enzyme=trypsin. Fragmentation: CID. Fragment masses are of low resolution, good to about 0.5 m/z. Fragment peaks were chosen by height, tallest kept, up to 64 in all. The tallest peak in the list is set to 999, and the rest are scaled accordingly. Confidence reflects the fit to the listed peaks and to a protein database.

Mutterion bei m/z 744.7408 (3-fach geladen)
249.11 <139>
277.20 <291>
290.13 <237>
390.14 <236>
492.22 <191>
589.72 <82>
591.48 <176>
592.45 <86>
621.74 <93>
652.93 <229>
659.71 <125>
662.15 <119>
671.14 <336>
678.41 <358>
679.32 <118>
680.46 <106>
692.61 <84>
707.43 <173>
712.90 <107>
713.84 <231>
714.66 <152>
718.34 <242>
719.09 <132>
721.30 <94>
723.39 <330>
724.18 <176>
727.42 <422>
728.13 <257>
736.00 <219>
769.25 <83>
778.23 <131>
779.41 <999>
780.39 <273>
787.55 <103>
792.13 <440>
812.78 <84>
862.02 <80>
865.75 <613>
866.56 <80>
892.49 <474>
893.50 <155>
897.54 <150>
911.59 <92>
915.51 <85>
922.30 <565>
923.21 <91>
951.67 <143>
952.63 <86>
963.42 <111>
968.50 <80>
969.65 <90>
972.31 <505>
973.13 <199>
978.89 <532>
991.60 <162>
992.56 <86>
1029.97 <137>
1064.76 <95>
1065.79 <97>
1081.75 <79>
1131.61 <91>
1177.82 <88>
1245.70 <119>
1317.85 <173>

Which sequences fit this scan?
* IYILFHKPTQVITSVSDDR (99%)

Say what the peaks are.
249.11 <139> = a2
277.20 <291> = b2
290.13 <237> = y2
390.14 <236> = b3 or y7^2
492.22 <191> = y4
589.72 <82> = unknown
591.48 <176> = unknown
592.45 <86> = unknown
621.74 <93> = b10^2
652.93 <229> = y17^3
659.71 <125> = y12^2
662.15 <119> = b11-18^2
671.14 <336> = b11^2
678.41 <358> = y6
679.32 <118> = y6 isotope
680.46 <106> = unknown
692.61 <84> = unknown
707.43 <173> = y18^3
712.90 <107> = unknown
713.84 <231> = unknown
714.66 <152> = unknown
718.34 <242> = unknown
719.09 <132> = unknown
721.30 <94> = unknown
723.39 <330> = y13^2
724.18 <176> = unknown
727.42 <422> = b12^2
728.13 <257> = unknown
736.00 <219> = unknown
769.25 <83> = unknown
778.23 <131> = b13^2
779.41 <999> = y7
780.39 <273> = y7 isotope
787.55 <103> = b6
792.13 <440> = y14^2
812.78 <84> = unknown
862.02 <80> = b15-18^2
865.75 <613> = y15^2
866.56 <80> = unknown
892.49 <474> = y8
893.50 <155> = y8 isotope
897.54 <150> = b7-18
911.59 <92> = unknown
915.51 <85> = b7
922.30 <565> = y16^2
923.21 <91> = unknown
951.67 <143> = unknown
952.63 <86> = unknown
963.42 <111> = unknown
968.50 <80> = unknown
969.65 <90> = unknown
972.31 <505> = b17^2
973.13 <199> = unknown
978.89 <532> = y17^2
991.60 <162> = y9
992.56 <86> = y9 isotope
1029.97 <137> = unknown
1064.76 <95> = unknown
1065.79 <97> = unknown
1081.75 <79> = unknown
1131.61 <91> = unknown
1177.82 <88> = unknown
1245.70 <119> = unknown
1317.85 <173> = y12

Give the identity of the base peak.
The ion at m/z 779.41 is y7, corresponding to the last 7 residues (TSVSDDR), charge 1+.

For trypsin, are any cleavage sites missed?
No missed cleavages.

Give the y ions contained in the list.
y2, y4, y6, y7, y8, y9, y12, y13, y14, y15, y16, y17 and y18.

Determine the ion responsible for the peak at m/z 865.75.
m/z 865.75, ion y15^2, the last 15 residues (FHKPTQVITSVSDDR), charge 2+.